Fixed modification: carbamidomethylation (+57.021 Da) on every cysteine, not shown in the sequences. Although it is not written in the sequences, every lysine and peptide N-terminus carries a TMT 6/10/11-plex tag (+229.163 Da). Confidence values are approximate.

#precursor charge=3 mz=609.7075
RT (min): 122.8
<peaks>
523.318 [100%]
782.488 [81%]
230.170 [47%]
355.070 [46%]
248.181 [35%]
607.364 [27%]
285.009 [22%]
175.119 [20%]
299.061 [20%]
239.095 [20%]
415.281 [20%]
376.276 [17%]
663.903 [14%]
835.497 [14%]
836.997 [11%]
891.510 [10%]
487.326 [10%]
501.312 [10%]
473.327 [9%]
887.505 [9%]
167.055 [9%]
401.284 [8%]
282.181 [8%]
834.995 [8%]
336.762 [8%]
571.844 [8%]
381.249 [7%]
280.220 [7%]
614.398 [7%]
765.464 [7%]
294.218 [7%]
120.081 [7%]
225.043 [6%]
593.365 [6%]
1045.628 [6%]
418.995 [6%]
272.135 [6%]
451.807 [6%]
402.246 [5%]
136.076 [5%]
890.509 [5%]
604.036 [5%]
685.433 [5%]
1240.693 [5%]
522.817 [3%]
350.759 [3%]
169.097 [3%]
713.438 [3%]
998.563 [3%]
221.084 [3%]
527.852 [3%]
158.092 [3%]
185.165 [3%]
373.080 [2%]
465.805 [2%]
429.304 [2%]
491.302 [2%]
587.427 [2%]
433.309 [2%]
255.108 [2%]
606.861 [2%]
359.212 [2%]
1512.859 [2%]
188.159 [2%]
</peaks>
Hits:
* KLETDPAIVINR: 99%
Formula: C76[13C]8H145N19[15N]2O23; Monoisotopic mass: 1826.1031 Da; Mass error: -1.3 ppm; Cleavages seen: 10 of 11; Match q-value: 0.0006; Source protein: Phosphopantothenate--cysteine ligase (PPCS, Q9HAB8); Protein's organism: Homo sapiens; Measured neutral mass: 1826.101 Da; Residues the ladder does not order: I10-N11
Fragment ions:
mz,ion
175.119,y1
402.246,y3
501.312,y4
614.398,y5
685.433,y6
782.488,y7
998.563,y9
1240.693,y11
587.427,b1
294.218,b1++
350.759,b2++
415.281,b3++
465.805,b4++
1045.628,b5
523.318,b5++
571.844,b6++
607.364,b7++
663.903,b8++
713.438,b9++
158.092,y1-NH3
272.135,y2-NH3
765.464,y7-NH3
604.036,parent-NH3+++
169.097,internal-PA
282.181,internal-PAI
381.249,internal-PAIV
230.170,tag ion

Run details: Organism of origin: Homo sapiens. Sample details: material: lung tissue; clinical group: never-smoker lung adenocarcinoma without EGFR or ALK alteration; extract: tryptic peptides, high-pH reversed-phase fraction, global proteome; fraction: 3. Digested with trypsin. Spectra from Q Exactive, fragmentation method HCD.